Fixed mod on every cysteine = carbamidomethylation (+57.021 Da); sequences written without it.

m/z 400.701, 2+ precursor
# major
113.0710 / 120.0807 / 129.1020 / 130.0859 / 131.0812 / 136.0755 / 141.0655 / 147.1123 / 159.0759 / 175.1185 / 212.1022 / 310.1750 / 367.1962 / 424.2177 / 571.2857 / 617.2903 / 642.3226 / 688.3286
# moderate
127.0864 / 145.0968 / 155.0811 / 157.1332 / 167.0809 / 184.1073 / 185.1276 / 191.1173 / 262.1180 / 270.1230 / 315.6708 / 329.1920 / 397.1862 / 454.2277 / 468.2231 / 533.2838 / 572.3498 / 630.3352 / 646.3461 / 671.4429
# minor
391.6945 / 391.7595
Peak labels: 147.11 (y1), 310.18 (y2), 367.20 (y3), 424.22 (y4), 571.29 (y5), 642.32 (y6), 159.08 (b2), 129.10 (y1-H2O), 130.09 (y1-NH3), 141.07 (b2-H2O), 212.10 (b3-H2O), 131.08 (a2), 391.69 (precursor-H2O(2+)), 262.12 (int. FGG), 120.08 (Imm-F), 136.08 (Imm-Y)
Candidates, best first:
1. GTAFGGYK - very strong
Chemical formula: C37H53N9O11; Calculated monoisotopic mass: 799.3865 Da; Cleavages seen: 6 of 7; Protein match: S-(hydroxymethyl)glutathione dehydrogenase (LOC116288230, A0A6P8HDZ0)

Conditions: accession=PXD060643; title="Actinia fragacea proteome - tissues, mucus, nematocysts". Source species: Actinia fragacea. Sample details: extract: SDT buffer protein extract, trypsin digest. Protein digestion was performed with trypsin. The instrument used was Q Exactive HF.